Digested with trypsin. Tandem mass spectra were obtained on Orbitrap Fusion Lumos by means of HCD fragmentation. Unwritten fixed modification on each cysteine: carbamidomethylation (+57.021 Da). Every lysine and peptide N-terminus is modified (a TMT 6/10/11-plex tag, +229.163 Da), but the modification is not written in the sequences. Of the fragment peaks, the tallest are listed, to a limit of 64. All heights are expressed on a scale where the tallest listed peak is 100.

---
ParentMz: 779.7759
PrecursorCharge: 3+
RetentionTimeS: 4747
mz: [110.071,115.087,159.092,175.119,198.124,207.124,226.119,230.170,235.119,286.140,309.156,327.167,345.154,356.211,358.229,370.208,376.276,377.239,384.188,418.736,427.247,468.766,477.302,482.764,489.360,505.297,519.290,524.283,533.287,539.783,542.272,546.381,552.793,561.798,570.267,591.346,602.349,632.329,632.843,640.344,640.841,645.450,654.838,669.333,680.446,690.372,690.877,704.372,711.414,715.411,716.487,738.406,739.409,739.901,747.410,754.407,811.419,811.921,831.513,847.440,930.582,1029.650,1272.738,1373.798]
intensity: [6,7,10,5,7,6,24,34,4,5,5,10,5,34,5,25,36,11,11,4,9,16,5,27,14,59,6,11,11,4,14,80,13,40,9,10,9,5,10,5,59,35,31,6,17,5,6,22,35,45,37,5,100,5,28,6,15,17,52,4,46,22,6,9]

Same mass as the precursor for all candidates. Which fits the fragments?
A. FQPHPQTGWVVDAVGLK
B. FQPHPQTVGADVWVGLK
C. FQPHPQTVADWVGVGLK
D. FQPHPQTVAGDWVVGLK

Option A.

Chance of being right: 0.99
Fragment annotation:
- y1, 376.276
- y2, 489.360
- y3, 546.381
- y4, 645.450
- y5, 716.487
- y6, 831.513
- y7, 930.582
- y8, 1029.650
- y11, 1373.798
- b1, 377.239
- b2, 505.297
- b3, 602.349
- b4, 739.409
- b4++, 370.208
- b5++, 418.736
- b6++, 482.764
- b7++, 533.287
- b8++, 561.798
- b9++, 654.838
- b10++, 704.372
- b12++, 811.419
- b7-H2O++, 524.283
- b8-H2O++, 552.793
- a2, 477.302
- a4, 711.414
- int. QP-CO, 198.124
- int. PH-CO, 207.124
- int. QP, 226.119
- int. PH, 235.119
- int. VDA, 286.140
- int. PQT-H2O, 309.156
- int. PQT, 327.167
- int. TGW, 345.154
- int. PQTG, 384.188
- int. PQTGW, 570.267
- int. PQTGWV, 669.333
- imm. H, 110.071
- imm. W, 159.092
- whole tag, 230.170
- b12++ 13C, 811.921